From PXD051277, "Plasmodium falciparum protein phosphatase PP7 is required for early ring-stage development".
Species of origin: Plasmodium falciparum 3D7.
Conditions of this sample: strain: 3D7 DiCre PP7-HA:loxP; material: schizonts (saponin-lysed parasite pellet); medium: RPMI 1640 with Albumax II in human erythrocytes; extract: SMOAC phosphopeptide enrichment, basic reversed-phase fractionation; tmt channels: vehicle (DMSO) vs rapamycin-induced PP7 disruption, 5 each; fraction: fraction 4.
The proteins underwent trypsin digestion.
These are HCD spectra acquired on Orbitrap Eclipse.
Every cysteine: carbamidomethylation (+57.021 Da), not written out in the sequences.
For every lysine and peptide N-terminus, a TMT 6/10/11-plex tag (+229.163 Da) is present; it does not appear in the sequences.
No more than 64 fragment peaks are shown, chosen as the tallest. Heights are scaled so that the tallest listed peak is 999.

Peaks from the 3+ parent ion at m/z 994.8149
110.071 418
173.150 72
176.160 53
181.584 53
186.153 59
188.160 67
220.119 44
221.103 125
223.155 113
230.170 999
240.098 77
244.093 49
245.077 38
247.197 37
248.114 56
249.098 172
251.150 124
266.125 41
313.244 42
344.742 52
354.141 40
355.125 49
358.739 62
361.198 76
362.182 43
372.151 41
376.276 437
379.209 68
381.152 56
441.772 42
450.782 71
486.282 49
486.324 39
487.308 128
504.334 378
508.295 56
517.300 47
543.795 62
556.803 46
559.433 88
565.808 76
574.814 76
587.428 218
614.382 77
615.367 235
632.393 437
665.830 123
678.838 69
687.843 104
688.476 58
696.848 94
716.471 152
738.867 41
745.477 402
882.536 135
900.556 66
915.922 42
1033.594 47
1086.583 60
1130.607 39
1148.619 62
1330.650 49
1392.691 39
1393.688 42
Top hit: KETT[Phospho]DDEDEQQDQHLQQK
Confidence: 0.70
Also possible: KET[Phospho]TDDEDEQQDQHLQQK (confidence 0.30)
Positional isomers that this scan does not fully resolve.
Protein: Zinc finger protein, putative (PF3D7_1008100, Q8IJW2)
Position in protein: 1583-1600
Species: Plasmodium falciparum
Ions assigned, taking the likeliest candidate: 376.276 [y1], 504.334 [y2], 632.393 [y3], 745.477 [y4], 882.536 [y5], 441.772 [y5^2], 587.428 [b1], 716.471 [b2], 358.739 [b2^2], 486.324 [y2-18], 487.308 [y2-17], 614.382 [y3-18], 615.367 [y3-17], 900.556 [b4-98], 450.782 [b4-98^2], 508.295 [b5-98^2], 1130.607 [b6-98], 565.808 [b6-98^2], 687.843 [b8-98^2], 559.433 [a1], 688.476 [a2], 223.155 [internal HL-28], 244.093 [internal QD], 245.077 [internal DE], 251.150 [internal HL], 266.125 [internal QH], 372.151 [internal QQD], 379.209 [internal QHL], 381.152 [internal DQH], 110.071 [imm H], 230.170 [tag ion]